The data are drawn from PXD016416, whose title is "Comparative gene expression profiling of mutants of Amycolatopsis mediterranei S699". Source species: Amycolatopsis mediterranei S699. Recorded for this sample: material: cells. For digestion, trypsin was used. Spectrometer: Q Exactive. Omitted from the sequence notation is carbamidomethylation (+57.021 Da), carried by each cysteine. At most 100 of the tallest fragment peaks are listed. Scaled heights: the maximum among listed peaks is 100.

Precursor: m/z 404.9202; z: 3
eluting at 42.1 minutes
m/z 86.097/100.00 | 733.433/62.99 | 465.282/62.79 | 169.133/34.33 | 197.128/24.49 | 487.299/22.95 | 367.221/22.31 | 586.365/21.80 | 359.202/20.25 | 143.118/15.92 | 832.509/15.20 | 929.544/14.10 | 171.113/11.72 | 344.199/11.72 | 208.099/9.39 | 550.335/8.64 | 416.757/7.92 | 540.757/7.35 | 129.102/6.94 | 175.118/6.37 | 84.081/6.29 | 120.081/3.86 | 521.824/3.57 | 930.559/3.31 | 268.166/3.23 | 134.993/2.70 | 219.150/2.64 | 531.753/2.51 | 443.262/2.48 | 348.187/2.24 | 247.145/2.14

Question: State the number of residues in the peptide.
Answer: The peptide is 11 residues long.

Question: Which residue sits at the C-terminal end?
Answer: It is arginine (R).

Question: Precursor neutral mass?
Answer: Using (m/z − 1.00728) × 3, the mass is 1211.739 Da.

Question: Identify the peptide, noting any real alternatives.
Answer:
- LGLPVFVKPSR [very high, 99%]

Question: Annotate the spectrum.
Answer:
84.081: Imm-K-NH3
86.097: Imm-L/I
120.081: Imm-F
143.118: a2
169.133: internal-PV-CO
171.113: b2
175.118: y1
197.128: internal-PV
219.150: internal-VF-CO
247.145: internal-VF
268.166: internal-GLP
344.199: internal-PVF
359.202: y3
367.221: y6++
416.757: y7++
443.262: internal-PVFV
465.282: y8++
487.299: y4
521.824: y9++
550.335: y10++
586.365: y5
733.433: y6
832.509: y7
929.544: y8

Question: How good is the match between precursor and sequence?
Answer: With a calculated m/z of 404.9203, the error comes to -0.2 ppm.